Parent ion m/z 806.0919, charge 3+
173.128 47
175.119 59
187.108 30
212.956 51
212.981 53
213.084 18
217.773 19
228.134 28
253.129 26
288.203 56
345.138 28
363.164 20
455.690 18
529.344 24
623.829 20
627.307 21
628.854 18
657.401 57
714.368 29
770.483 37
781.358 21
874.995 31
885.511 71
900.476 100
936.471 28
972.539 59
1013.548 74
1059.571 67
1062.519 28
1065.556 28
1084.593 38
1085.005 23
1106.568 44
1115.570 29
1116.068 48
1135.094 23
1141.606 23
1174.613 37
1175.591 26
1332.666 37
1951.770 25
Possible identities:
  SVSEDRLLIAGTDSSDLQQILR - 0.99
Mods: none | Cleavages seen: 14 of 21 | Protein match: SLC3A2 protein (SLC3A2, Q08DL0) | Residues: 311-332 | Organism: Bos taurus | Neutral mass: 2415.254 Da | Order taken from the database: S1-V2, S3-L8, Q19-I20
Ion assignments:
  175.119 y(1)
  288.203 y(2)
  529.344 y(4)
  657.401 y(5)
  770.483 y(6)
  885.511 y(7)
  972.539 y(8)
  1059.571 y(9)
  1174.613 y(10)
  1332.666 y(12)
  1115.570 y(20)++
  187.108 b(2)
  900.476 b(8)
  1013.548 b(9)
  1084.593 b(10)
  1141.606 b(11)
  1106.568 y(20)-H2O++
  345.138 AGTD internal
  1116.068 y(20)++ 13C

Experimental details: Organism: Bos taurus. Kidney cortex and medulla powder was lysed, separated by SDS-PAGE, and each lane cut into 10 slices for in-gel trypsin digestion. Peptides were run on EASY-nLC 1200 C18 nanoLC with a Q Exactive HF Orbitrap; slice data merged per animal. Sample details: strain: German Holstein; material: kidney cortex and medulla; medium: total mixed ration, 15% crude protein. Proteins were cut into peptides with trypsin. Spectra from Q Exactive HF.